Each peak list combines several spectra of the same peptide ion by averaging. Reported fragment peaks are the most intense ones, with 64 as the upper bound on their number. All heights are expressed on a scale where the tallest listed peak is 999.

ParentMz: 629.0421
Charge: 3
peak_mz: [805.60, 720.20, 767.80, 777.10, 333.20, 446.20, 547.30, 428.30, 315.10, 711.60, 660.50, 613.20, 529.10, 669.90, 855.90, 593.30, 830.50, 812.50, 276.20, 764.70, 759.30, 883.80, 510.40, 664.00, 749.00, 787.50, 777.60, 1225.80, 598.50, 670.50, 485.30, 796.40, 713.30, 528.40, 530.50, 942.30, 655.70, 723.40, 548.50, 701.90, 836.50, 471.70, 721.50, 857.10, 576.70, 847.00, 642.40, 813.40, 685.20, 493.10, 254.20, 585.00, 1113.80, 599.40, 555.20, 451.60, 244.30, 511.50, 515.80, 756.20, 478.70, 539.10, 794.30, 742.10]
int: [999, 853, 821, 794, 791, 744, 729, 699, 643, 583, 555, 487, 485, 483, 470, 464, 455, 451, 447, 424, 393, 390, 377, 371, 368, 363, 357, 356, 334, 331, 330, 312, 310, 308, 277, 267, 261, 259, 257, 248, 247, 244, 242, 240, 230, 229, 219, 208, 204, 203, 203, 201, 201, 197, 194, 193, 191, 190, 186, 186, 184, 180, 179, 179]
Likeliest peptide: AGKDLISSLVAGLLTIGTR (99%)
PTMs: none
Chemical formula: C83H149N23O26
Calculated monoisotopic mass: 1884.1044 Da
Matched intensity: 39%
Organism: Schizosaccharomyces pombe
Annotated peaks: {"y2": 276.20, "y3": 333.20, "y4": 446.20, "y5": 547.30, "y6": 660.50, "y8": 830.50, "y9²⁺": 451.60, "y11": 1113.80, "b5": 485.30, "b6": 598.50, "b10²⁺": 493.10, "b11²⁺": 528.40, "b13": 1225.80, "b13²⁺": 613.20, "b14²⁺": 669.90, "b16²⁺": 777.10, "b17²⁺": 805.60, "b18²⁺": 855.90, "y6-H2O": 642.40, "b18-H2O²⁺": 847.00}

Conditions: Species sampled: Schizosaccharomyces pombe. Precursor fragmentation: CID. Fragment masses are of low resolution, good to about 0.5 m/z.